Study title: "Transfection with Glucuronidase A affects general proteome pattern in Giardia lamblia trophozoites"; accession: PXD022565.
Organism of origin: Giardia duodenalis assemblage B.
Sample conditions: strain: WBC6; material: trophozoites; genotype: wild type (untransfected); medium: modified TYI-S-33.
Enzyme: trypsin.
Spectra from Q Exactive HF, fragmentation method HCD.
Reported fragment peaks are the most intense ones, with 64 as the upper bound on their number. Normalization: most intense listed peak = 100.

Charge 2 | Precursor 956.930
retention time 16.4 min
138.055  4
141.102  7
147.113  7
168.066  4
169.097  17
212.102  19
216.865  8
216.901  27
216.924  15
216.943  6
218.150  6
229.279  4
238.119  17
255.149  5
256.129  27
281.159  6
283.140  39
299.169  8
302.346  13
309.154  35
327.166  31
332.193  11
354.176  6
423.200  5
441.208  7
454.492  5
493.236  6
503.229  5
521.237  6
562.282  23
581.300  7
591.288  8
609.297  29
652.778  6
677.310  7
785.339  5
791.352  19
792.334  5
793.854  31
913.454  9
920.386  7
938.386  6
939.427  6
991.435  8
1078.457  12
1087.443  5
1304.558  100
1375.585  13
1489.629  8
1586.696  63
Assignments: a2 141.102; y1 147.113; b2 169.097; int PN 212.102; y2 218.150; b3-18 238.119; b3 256.129; int APN 283.140; a4 299.169; b4-18 309.154; b4 327.166; y3 332.193; int APNA 354.176; b6-17 521.237; y5 562.282; a7 581.300; b7-18 591.288; b7 609.297; y13^2 652.778; y6 677.310; y16-17^2 785.339; y8 791.352; y16^2 793.854; y9 920.386; y10 991.435; y11 1078.457; y13 1304.558; y14 1375.585; y15 1489.629; y16 1586.696
Peptide: PASAPNAPESAEGGDTENAK, 99%
PTMs: none; Elemental formula: C77H121N23O34; Monoisotopic mass: 1911.8446 Da; Cleavages seen: 15 of 19; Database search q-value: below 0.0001; Measured neutral mass: 1911.845 Da; Order not fixed by the main ion series: P1-A2, P8-E9, T16-E17